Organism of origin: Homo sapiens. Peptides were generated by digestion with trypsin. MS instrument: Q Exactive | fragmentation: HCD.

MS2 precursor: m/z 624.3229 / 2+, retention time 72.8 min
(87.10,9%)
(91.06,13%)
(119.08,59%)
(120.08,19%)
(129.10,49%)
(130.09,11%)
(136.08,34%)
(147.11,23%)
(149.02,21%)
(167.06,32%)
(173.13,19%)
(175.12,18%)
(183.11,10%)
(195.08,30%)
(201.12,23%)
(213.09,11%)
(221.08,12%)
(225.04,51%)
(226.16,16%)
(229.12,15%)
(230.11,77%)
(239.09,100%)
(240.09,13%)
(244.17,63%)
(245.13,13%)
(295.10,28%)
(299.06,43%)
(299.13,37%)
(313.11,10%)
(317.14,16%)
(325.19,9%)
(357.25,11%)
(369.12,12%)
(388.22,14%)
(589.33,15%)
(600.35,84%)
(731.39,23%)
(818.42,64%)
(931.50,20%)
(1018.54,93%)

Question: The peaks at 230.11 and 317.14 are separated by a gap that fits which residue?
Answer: It works out to 87.03, which fits serine (S) (residue mass 87.03).

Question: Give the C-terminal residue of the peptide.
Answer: It is arginine (R).

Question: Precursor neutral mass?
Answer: In daltons, 1246.631, from (m/z − 1.00728) × 2.

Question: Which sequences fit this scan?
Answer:
  TQSLSMPASLGR - 99%

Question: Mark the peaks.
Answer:
175.12 → y1
213.09 → b2-NH3
230.11 → b2
299.13 → b3-H2O
317.14 → b3
600.35 → y6
731.39 → y7
818.42 → y8
931.50 → y9
1018.54 → y10

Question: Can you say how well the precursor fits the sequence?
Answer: Against the calculated m/z of 624.3243, the error is -2.2 ppm.

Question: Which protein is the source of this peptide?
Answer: Matrin-3 (MATR3, P43243), residues 33 to 44.

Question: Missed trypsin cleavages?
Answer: No missed cleavages.